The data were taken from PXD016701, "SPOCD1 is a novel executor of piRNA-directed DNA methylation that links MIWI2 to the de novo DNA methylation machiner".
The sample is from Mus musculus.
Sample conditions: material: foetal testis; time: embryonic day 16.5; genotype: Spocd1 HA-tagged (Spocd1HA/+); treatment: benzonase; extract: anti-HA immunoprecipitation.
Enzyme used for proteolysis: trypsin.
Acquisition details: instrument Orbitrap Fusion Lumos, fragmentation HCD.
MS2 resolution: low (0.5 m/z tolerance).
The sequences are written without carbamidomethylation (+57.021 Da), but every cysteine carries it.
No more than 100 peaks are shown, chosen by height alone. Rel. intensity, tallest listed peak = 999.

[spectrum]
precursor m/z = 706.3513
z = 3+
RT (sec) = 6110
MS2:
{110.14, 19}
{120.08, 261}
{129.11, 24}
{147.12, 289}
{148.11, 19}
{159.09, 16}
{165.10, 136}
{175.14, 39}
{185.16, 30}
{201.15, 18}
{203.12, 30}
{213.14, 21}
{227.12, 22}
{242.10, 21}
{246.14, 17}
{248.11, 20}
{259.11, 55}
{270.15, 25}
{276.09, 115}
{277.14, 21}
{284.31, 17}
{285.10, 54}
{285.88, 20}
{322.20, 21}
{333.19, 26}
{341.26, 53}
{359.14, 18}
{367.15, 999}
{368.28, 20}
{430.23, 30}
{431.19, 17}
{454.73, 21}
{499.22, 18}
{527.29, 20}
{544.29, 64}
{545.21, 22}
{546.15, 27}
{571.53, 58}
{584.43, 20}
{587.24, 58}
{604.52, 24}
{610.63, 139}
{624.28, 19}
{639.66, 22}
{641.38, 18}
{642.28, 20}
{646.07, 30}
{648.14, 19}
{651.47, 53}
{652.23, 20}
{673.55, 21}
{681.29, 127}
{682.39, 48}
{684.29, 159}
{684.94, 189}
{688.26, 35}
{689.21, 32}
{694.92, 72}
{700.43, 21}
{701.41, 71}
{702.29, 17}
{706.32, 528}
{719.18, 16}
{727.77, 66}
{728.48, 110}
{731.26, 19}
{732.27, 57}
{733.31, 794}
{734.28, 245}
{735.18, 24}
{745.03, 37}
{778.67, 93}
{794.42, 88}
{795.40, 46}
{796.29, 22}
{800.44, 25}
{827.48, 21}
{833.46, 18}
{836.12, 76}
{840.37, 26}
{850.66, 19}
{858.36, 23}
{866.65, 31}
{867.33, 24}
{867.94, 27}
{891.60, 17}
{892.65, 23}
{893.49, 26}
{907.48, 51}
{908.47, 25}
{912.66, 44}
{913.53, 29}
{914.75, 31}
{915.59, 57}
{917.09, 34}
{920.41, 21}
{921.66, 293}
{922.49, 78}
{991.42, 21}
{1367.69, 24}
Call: FQGNDTSPESFLLHNALAR
Confidence: near certain
Mods: none
Molecular formula: C93H141N27O30
Calculated mass: 2116.0338 Da
Precursor mass error: -0.8 ppm
Matched intensity: 38%
Cleavages seen: 9 of 18
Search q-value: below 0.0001
Protein match: Homeobox protein EMX2 (Emx2, Q04744)
Measured neutral mass: 2116.032 Da
Peak labels: 120.08: F immonium; 175.14: y1; 248.11: a2; 259.11: b2-NH3; 276.09: b2; 333.19: b3; 544.29: y5; 571.53: y10++; 681.29: y6; 682.39: y6 isotope; 684.29: y12++; 732.27: b7-H2O; 733.31: b7-NH3; 734.28: b7-NH3 isotope; 778.67: y14++ or b14-H2O++; 794.42: y7; 795.40: y7 isotope; 907.48: y8; 908.47: y8 isotope; 921.66: y17++; 1367.69: y12